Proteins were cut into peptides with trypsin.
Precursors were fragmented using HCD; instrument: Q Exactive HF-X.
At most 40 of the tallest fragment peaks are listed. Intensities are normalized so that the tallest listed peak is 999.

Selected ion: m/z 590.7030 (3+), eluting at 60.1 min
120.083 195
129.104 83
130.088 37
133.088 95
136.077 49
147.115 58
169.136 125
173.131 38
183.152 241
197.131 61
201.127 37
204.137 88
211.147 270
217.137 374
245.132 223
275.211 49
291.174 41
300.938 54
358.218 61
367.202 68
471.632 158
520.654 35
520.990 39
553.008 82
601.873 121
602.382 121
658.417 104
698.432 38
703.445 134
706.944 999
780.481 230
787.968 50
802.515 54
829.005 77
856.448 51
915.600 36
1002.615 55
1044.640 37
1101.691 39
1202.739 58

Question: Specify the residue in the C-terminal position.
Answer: K, that is, lysine.

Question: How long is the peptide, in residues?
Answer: A total of 16 residues.

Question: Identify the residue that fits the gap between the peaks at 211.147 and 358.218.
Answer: Subtraction gives 147.071, which matches the residue mass of phenylalanine (F) (147.068).

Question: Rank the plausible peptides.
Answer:
- LPFPLTVVRPGLLYGK (0.99)

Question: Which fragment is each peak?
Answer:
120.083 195 imm. F
129.104 83 y1-H2O
130.088 37 y1-NH3
133.088 95 ?
136.077 49 imm. Y
147.115 58 y1
169.136 125 ?
173.131 38 internal TV-CO
183.152 241 a2
197.131 61 ?
201.127 37 internal TV
204.137 88 y2
211.147 270 b2
217.137 374 internal PF-CO
245.132 223 internal PF
275.211 49 ?
291.174 41 ?
300.938 54 ?
358.218 61 b3
367.202 68 y3
471.632 158 y13 3+
520.654 35 y14 3+
520.990 39 y14 3+ isotope
553.008 82 y15 3+
601.873 121 y11 2+
602.382 121 ?
658.417 104 y12 2+
698.432 38 y13-NH3 2+
703.445 134 ?
706.944 999 y13 2+
780.481 230 y14 2+
787.968 50 ?
802.515 54 ?
829.005 77 y15 2+
856.448 51 ?
915.600 36 ?
1002.615 55 y9
1044.640 37 ?
1101.691 39 y10
1202.739 58 y11